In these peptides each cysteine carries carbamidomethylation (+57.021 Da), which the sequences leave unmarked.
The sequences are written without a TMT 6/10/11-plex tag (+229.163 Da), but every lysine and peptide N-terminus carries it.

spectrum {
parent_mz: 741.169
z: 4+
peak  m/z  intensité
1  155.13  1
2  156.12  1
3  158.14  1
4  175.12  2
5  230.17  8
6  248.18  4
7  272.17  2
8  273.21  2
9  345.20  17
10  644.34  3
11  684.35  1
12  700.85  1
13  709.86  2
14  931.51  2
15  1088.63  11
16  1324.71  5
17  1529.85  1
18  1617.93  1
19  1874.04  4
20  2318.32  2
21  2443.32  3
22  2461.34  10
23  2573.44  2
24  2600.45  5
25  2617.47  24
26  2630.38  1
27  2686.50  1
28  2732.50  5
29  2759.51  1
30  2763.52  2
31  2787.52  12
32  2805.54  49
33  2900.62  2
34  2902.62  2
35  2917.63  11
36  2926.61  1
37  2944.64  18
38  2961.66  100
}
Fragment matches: y1 +R = 175.12; y2 +P = 272.17; y6 = 644.34; y8 +SK = 1088.63; y11 +GKD = 1617.93; y18 = 2617.47; b1 +N(deam) = 345.20; b11 = 1874.04; b13 +SK = 2318.32; y18-NH3 = 2600.45; parent = 2961.66; whole tag = 230.17
Proposed peptide: N(deam)AQKSNQNGKDSKPSSTPR (favoured) or NAQKSNQN(deam)GKDSKPSSTPR (outside chance)
The site of the modification is ambiguous.
Protein: Nucleophosmin (NPM1, P06748)
Residues: 203-221
Taxon: Homo sapiens
Measured neutral mass: 2960.647 Da

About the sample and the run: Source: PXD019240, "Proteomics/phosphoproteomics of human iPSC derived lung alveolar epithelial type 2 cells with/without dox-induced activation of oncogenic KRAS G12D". Organism(s): Homo sapiens. Experimental condition: strain: iPSC line with NKX2-1 GFP and SFTPC tdTomato reporters; material: iPSC-derived alveolar epithelial type 2 cells; genotype: doxycycline-inducible KRAS G12D in AAVS1; extract: whole proteome; tmt mix: doxycycline vs vehicle. Digestion was done with trypsin. Instrument of acquisition: Q Exactive HF-X. Multiply charged fragments may be listed at their singly charged m/z, since the data were charge-deconvoluted.